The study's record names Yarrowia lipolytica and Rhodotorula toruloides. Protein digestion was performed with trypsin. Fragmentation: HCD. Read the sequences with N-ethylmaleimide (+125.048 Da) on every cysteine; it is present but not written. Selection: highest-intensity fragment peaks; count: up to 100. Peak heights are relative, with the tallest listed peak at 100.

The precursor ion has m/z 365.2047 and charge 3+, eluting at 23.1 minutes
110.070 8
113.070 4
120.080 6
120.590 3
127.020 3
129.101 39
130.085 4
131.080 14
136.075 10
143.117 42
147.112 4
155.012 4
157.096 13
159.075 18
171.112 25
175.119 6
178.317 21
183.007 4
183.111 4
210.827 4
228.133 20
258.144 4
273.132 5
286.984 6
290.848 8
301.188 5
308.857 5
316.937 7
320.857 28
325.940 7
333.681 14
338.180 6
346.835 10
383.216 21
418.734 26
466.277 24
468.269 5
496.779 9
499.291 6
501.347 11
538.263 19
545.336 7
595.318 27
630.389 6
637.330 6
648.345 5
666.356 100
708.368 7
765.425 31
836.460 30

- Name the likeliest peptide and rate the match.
  TGVAVAEYRK
Reliability: near certain, 99%

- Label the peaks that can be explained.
  147.112 (y1), 466.277 (y3), 595.318 (y4), 666.356 (y5), 333.681 (y5(2+)), 765.425 (y6), 383.216 (y6(2+)), 836.460 (y7), 418.734 (y7(2+)), 468.269 (y8(2+)), 496.779 (y9(2+)), 159.075 (b2), 258.144 (b3), 499.291 (b6), 129.101 (y1-H2O), 130.085 (y1-NH3), 648.345 (y5-H2O), 131.080 (a2), 143.117 (internal-VA-CO), 157.096 (internal-GV), 171.112 (internal-VA), 228.133 (internal-GVA), 136.075 (Imm-Y)

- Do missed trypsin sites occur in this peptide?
  No cut occurred after R9, so the count is 1.